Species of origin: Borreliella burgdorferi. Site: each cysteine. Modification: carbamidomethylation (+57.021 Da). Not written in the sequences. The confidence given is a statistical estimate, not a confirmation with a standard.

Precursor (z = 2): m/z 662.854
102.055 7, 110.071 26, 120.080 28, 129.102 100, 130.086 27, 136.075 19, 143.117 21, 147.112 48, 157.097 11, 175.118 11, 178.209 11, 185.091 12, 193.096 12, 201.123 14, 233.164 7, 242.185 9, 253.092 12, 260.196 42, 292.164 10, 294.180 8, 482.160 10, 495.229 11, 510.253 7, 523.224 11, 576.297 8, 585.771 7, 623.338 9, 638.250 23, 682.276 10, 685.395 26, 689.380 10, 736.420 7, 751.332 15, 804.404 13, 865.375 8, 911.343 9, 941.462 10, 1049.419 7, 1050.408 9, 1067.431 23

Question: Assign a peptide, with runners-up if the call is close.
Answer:
- KLNIS(ph)LNSDLK, very high

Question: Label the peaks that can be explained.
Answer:
ion	m/z
y1-H2O	129.102
y1	147.112
y2	260.196
y1-NH3	130.086
int(S(ph)LNS)	482.160
y6	689.380
b2	242.185
y5	576.297

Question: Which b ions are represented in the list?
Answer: b2.

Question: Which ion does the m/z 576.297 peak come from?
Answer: What appears at m/z 576.297 is y5, namely the last 5 residues (NSDLK), charge 1+.

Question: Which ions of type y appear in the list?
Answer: y1, y2, y5 and y6.